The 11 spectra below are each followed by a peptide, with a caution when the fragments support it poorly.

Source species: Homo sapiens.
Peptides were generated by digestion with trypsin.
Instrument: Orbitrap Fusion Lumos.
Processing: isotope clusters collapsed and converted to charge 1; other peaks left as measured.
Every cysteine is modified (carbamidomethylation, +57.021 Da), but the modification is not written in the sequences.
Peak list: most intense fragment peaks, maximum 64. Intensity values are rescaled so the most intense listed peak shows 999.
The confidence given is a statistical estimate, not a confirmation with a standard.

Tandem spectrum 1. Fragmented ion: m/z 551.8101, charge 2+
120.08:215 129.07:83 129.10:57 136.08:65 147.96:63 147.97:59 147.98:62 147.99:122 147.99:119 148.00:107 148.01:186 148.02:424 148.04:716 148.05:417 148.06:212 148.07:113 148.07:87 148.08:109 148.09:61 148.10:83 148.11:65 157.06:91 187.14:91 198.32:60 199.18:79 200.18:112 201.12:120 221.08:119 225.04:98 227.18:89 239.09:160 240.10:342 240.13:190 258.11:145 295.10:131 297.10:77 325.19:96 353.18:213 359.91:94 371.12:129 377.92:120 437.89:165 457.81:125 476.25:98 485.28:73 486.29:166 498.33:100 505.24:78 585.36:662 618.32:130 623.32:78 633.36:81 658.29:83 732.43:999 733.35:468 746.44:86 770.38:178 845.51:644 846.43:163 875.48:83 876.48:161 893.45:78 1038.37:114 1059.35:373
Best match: EQLFSSLLR(+10)
Conf.: 0.99
Assignments:
120.08  imm(F)
240.10  b2-H2O
258.11  b2
353.18  b3-H2O
476.25  internal QLFS
498.33  y4
585.36  y5
732.43  y6
845.51  y7

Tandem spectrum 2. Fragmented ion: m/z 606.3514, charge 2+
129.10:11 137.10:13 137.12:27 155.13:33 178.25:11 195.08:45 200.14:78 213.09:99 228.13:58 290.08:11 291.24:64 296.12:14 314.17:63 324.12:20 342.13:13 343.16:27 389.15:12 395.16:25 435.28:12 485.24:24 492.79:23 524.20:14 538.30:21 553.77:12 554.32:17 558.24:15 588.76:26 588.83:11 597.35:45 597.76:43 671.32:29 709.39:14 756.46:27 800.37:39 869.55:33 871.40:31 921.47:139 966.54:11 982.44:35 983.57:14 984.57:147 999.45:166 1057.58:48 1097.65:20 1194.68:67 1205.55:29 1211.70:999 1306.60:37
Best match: NLDISR(+10)PDK(+8)K(+8)
Conf.: 0.99
Assignments:
137.12  y1-H2O
155.13  y1
200.14  a2
228.13  b2
291.24  y2
343.16  b3
435.28  y7++
492.79  y8++
597.35  parent-H2O++
709.39  b6
756.46  y6
869.55  y7
921.47  b8
984.57  y8
1057.58  b9
1097.65  y9
1211.70  parent

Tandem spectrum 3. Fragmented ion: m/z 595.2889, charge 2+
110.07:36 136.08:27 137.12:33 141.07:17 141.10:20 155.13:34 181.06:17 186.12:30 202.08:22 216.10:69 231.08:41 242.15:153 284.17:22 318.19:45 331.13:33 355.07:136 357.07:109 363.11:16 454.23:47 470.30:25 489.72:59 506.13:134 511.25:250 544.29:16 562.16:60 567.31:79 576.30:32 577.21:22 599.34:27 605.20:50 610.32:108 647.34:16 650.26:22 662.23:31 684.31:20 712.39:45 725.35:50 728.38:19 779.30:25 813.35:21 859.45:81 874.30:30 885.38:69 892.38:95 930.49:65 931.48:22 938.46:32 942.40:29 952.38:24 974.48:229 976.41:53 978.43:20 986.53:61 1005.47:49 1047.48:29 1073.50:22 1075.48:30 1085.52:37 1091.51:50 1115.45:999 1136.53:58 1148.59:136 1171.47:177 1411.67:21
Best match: SQDFYEK(+8)EK(+8)
Conf.: 0.70
Close rivals: other (prob. 0.30)
Assignments:
136.08  imm(Y)
137.12  y1-H2O
155.13  y1
216.10  b2
284.17  y2
331.13  b3
712.39  y5
859.45  y6
974.48  y7
1085.52  y8-NH3

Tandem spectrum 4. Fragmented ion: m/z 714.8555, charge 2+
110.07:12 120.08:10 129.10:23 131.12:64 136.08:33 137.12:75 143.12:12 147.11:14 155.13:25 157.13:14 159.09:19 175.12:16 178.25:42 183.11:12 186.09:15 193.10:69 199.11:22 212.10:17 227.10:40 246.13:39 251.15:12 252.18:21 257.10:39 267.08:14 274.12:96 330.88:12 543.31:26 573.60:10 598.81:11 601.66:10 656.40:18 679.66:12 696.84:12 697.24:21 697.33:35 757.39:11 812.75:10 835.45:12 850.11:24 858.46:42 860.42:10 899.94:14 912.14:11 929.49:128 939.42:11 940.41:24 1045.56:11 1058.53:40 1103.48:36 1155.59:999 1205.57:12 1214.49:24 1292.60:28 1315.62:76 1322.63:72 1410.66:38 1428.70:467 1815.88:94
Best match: LCPEASDIATSVR(+10)
Conf.: 0.99
Assignments:
199.11  internal PE-CO
227.10  internal PE
246.13  a2
274.12  b2
543.31  y5
656.40  y6
858.46  y8
929.49  y9
939.42  b9-H2O
1058.53  y10
1155.59  y11
1315.62  y12
1428.70  parent

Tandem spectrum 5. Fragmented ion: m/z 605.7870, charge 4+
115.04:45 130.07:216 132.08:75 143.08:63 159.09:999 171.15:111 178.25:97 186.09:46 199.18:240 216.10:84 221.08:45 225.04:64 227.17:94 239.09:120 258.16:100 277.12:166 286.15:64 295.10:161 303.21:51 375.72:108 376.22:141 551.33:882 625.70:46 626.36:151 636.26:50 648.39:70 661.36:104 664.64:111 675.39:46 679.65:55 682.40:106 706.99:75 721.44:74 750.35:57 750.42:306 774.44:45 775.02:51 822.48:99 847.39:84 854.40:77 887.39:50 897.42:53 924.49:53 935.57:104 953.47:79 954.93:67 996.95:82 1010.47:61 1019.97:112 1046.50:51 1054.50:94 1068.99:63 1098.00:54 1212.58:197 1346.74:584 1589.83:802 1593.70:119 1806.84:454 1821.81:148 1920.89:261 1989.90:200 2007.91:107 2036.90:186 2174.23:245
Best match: no confident match

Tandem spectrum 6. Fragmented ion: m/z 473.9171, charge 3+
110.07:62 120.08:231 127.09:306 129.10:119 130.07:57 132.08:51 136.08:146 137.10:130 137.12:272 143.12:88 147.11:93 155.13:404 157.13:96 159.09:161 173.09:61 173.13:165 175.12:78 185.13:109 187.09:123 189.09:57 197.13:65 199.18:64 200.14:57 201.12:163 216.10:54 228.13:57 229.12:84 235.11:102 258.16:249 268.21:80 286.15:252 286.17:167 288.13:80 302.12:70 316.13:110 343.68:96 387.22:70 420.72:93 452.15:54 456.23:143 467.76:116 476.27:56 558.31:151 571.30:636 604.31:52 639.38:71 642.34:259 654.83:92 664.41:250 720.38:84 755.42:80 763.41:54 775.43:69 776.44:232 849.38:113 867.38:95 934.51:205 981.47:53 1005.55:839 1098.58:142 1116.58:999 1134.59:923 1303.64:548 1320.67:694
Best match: VWEAGTHEELLK(+8)
Conf.: 0.99
Assignments:
110.07  imm(H)
137.12  y1-H2O
155.13  y1
159.09  imm(W)
258.16  a2
268.21  y2
286.15  b2
288.13  internal WE-CO
316.13  internal WE
467.76  y8++
639.38  y5
776.44  y6
934.51  y8
1005.55  y9
1116.58  y10-H2O
1134.59  y10
1303.64  y11-NH3
1320.67  y11

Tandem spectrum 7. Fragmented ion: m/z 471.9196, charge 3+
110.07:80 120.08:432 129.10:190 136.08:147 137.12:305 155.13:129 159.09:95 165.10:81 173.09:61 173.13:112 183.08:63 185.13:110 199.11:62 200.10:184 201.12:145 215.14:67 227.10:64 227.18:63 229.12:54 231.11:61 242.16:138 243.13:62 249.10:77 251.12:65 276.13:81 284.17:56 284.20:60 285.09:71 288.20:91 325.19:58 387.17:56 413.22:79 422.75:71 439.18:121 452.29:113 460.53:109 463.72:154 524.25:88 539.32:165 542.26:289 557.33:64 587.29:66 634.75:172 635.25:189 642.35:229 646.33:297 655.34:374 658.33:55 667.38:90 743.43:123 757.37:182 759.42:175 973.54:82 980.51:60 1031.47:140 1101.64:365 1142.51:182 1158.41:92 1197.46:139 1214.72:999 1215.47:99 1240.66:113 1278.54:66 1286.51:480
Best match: AK(+8)PEPDILEEEK(+8)
Conf.: 0.99
Assignments:
137.12  y1-H2O
155.13  y1
284.17  y2
413.22  y3
524.25  y4-H2O
542.26  y4
646.33  b6
655.34  y5
759.42  b7
980.51  y8

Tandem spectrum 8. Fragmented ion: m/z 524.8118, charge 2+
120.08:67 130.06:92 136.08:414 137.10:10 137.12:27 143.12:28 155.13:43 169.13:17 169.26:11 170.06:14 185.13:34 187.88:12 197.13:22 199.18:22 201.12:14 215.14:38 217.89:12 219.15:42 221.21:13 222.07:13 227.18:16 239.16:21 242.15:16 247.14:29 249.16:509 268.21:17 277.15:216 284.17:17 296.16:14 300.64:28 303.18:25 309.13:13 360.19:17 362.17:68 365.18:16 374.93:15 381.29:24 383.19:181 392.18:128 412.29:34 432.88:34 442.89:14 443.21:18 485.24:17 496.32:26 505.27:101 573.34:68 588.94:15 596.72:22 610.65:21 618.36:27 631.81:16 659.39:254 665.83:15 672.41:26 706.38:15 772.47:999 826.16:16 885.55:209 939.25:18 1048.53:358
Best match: YLIYDIIK(+8)
Conf.: 0.99
Assignments:
136.08  imm(Y)
137.12  y1-H2O
155.13  y1
199.18  internal LI-CO
227.18  internal LI
249.16  a2
268.21  y2
277.15  b2
381.29  y3
392.18  internal IYD
496.32  y4
505.27  internal LIYD
659.39  y5
772.47  y6
885.55  y7

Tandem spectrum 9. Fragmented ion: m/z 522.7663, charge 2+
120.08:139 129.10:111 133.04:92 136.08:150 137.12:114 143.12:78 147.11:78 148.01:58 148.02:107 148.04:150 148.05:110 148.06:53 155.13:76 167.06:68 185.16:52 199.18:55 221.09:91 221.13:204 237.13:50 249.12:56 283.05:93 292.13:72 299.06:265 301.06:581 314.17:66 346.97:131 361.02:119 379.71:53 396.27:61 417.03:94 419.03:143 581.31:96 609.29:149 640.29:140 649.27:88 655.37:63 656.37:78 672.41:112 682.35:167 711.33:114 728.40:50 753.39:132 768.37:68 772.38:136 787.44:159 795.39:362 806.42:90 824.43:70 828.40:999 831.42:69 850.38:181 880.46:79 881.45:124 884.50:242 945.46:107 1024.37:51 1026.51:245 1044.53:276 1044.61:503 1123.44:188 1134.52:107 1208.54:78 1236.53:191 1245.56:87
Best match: CPDYIIQK(+8)
Conf.: 0.70
Close rivals: other (prob. 0.30)
Assignments:
133.04  a1
136.08  imm(Y)
137.12  y1-H2O
155.13  y1
396.27  y3
649.27  b5
672.41  y5
787.44  y6
884.50  y7
1044.53  parent

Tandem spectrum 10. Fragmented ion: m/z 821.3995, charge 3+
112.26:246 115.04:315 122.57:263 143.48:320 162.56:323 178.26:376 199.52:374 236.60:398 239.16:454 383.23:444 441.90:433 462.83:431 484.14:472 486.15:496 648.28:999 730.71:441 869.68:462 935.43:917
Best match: GSEK(+8)PLEQTFATMVSSLGSGMMR(+10)
Conf.: 0.60
Close rivals: other (prob. 0.40)
Assignments:
648.28  y6
935.43  y9

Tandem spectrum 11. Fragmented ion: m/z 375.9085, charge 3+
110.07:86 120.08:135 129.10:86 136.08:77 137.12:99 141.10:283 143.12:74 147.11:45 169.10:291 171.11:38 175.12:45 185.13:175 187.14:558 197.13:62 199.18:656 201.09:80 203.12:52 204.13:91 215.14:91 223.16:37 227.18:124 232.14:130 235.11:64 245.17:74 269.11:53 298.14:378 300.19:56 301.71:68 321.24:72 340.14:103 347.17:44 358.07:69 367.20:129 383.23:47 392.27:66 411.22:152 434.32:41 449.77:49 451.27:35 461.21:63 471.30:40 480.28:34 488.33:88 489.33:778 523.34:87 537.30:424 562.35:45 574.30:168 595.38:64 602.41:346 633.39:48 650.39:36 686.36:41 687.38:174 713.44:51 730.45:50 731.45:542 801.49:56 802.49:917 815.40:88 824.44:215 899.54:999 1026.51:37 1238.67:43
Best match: LLPAELPAK(+8)R(+10)
Conf.: 0.99
Assignments:
141.10  internal PA-CO
169.10  internal PA
185.13  y1
199.18  a2
201.09  internal AE
227.18  b2
245.17  y4++
298.14  internal PAE
301.71  y5++
321.24  y2
392.27  y3
411.22  internal LPAE
471.30  b9++
489.33  y4
602.41  y5
713.44  y6-H2O
731.45  y6
802.49  y7
899.54  y8